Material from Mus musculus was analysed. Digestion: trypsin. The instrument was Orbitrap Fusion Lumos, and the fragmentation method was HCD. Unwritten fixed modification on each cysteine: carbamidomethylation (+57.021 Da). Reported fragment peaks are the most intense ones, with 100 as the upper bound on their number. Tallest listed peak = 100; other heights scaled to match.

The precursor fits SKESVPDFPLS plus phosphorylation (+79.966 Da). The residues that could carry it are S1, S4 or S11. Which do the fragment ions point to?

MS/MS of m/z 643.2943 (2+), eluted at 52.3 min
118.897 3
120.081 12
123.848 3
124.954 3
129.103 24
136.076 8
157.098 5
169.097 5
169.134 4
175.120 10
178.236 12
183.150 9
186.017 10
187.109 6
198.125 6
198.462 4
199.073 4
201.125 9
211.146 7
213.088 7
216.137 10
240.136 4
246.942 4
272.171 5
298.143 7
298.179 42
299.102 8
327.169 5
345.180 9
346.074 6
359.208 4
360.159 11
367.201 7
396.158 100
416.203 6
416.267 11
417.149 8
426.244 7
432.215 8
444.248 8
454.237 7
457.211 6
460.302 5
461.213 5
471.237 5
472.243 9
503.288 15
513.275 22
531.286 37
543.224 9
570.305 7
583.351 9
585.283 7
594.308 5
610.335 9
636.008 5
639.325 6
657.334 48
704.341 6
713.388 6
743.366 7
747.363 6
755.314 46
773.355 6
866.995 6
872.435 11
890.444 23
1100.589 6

y3 at 396.158, b5 at 531.286 and y6 at 755.314 can be explained by S11 but not by S4. On the basis of y3 at 396.158, b5 at 531.286 and y6 at 755.314, the site that fits is S11, not S1. Position of the modification: S11. Written out: SKESVPDFPLS(ph).

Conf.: very high, 99%
Fragment matches: y1 (186.017), y2 (299.102), y3 (396.158), y4 (543.224), y6 (755.314), b2 (216.137), b3 (345.180), b4 (432.215), b5 (531.286), b7 (743.366), b8 (890.444), b10 (1100.589), y2-H3PO4 (201.125), y3-H3PO4 (298.179), y6-H3PO4 (657.334), b2-H2O (198.125), b3-H2O (327.169), b5-H2O (513.275), b6-H2O (610.335), b8-H2O (872.435), a5 (503.288), prec-H3PO4++ (594.308), SV-H2O internal (169.097), PL-CO internal (183.150), SV internal (187.109), PL internal (211.146), PD internal (213.088), PDF internal (360.159), KESV internal (444.248), PDFP internal (457.211), imm. F (120.081)